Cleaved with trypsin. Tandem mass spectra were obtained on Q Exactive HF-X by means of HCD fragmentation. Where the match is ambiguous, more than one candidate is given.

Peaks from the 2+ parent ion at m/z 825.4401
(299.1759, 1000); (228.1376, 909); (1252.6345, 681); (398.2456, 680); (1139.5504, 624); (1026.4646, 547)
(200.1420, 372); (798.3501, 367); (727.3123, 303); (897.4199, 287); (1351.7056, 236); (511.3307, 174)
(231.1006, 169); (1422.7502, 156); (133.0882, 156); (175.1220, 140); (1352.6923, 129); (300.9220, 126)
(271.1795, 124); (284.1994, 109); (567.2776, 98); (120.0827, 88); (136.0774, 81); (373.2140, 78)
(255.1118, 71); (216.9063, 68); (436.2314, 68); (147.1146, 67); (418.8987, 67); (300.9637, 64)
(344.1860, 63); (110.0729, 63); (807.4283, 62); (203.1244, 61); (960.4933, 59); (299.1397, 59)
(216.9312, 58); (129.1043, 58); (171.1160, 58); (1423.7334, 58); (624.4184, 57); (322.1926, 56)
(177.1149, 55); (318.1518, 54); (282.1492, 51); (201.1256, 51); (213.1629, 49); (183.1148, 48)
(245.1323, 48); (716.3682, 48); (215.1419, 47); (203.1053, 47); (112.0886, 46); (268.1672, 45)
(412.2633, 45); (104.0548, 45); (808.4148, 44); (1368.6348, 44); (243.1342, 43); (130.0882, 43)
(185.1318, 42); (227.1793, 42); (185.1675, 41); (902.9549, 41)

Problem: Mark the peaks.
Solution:
| m/z | ion |
|---|---|
| 175.1220 | y1 +R |
| 322.1926 | y2 +F |
| 567.2776 | y4 +MN |
| 727.3123 | y5 +C(cam) |
| 798.3501 | y6 +A |
| 897.4199 | y7 +V |
| 1026.4646 | y8 +E |
| 1139.5504 | y9 +I |
| 1252.6345 | y10 +I |
| 1351.7056 | y11 +V |
| 1422.7502 | y12 +A |
| 228.1376 | b2 +NL |
| 299.1759 | b3 +A |
| 398.2456 | b4 +V |
| 511.3307 | b5 +I |
| 624.4184 | b6 +I |
| 282.1492 | b3-17 |
| 200.1420 | a2 |
| 271.1795 | a3 |
| 171.1160 | int AV |
| 185.1318 | int LA |
| 185.1675 | int VI-28 |
| 213.1629 | int VI |
| 227.1793 | int II |
| 284.1994 | int LAV |
| 104.0548 | M immonium |
| 112.0886 | R-17 immonium |
| 120.0827 | F immonium |

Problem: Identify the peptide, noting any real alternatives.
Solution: NLAVIIEVAC(cam)MNFR 99%

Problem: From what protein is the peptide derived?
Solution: HPr kinase/phosphorylase (hprK, A0A2X0QPX5, Brochothrix thermosphacta), residues 272 to 285.

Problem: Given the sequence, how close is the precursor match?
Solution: The theoretical value, m/z 825.4287, yields a relative error of +13.8 ppm.